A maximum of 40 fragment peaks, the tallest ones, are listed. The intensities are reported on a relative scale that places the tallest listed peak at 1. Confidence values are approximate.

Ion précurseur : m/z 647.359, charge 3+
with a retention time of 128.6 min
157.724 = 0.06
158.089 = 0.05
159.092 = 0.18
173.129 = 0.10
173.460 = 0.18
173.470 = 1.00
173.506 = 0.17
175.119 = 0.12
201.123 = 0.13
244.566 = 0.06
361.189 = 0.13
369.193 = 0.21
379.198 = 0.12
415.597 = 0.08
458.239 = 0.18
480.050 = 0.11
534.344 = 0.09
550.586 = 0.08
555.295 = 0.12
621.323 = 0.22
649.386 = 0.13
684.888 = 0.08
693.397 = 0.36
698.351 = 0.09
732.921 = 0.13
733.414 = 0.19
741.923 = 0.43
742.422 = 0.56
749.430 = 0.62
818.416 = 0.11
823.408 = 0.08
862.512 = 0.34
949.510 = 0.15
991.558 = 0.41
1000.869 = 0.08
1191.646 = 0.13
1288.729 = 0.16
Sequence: VTWAPPPSIELTNFLVR
Estimated probability: 0.99
Modified residues: none
Formula: C92H142N22O24
Intensity explained: 69%
Backbone bonds with an ion: 9 of 16
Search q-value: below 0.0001
Measured neutral mass: 1939.055 Da
Order not shown by the fragments: V1-T2, W3-A4, P7-I9, T12-N13, F14-V16
Explained peaks:
  159.092 imm(W)
  173.129 a2
  175.119 y1
  201.123 b2
  369.193 b3-H2O
  379.198 int(PPPS)
  458.239 b4
  534.344 y4
  555.295 b5
  621.323 int(PPPSIE)
  684.888 y12-NH3²⁺
  693.397 y12²⁺
  732.921 y13-H2O²⁺
  733.414 y13-NH3²⁺
  741.923 y13²⁺
  742.422 y13²⁺ isotope
  749.430 y6
  818.416 b8-H2O
  862.512 y7
  949.510 b9
  991.558 y8
  1191.646 b11
  1288.729 y11

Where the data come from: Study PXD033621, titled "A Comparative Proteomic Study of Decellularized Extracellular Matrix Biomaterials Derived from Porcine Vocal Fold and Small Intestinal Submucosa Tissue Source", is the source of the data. In terms of species, the sample is from Sus scrofa. Experimental condition: material: vocal fold; treatment: native (not decellularized). The protease here was trypsin. Instrument used: Orbitrap Fusion.